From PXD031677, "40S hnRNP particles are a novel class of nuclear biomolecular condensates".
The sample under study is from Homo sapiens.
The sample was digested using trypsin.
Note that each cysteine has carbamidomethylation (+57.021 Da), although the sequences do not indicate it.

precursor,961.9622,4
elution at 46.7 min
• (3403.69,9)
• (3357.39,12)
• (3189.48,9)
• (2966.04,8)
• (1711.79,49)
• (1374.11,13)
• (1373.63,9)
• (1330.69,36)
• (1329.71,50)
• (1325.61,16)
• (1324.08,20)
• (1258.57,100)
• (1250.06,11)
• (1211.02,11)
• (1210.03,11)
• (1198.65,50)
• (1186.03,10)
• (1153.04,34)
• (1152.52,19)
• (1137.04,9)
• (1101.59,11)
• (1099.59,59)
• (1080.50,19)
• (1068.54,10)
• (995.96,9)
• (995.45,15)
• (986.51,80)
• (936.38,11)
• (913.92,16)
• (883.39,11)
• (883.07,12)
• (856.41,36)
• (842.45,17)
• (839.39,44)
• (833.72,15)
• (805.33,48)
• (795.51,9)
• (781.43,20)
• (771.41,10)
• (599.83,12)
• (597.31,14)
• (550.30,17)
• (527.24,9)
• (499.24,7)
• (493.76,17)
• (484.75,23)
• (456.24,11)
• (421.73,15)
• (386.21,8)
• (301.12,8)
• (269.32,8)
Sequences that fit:
- RVLECLASGIVMPDGSGIYDPCEKEATDAIGHLDR: probable
Modifications: only the fixed ones | Monoisotopic mass: 3843.8230 Da | Precursor mass error: -0.9 ppm | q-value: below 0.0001 | Protein: Interleukin enhancer-binding factor 3 (ILF3, Q12906) | Taxon: Homo sapiens | Observed mass: 3843.820 Da
Explained peaks:
1258.57: y23^2
986.51: b9
1099.59: b10
1198.65: b11
1329.71: b12
1711.79: y15
839.39: y23^3
856.41: y15^2
484.75: b9-H2O^2
781.43: y7
1324.08: y24^2
1080.50: y19^2
1152.52: y21^2
550.30: b10^2
493.76: b9^2
842.45: b7
913.92: y16^2
421.73: b7^2
995.45: y17^2
597.31: y5
599.83: b11^2
883.07: y24^3
1250.06: y23-NH3^2
456.24: b8-H2O^2
1210.03: y22^2
771.41: b6
1068.54: y10
527.24: internal PDGSGI
1373.63: y25^2
386.21: b6^2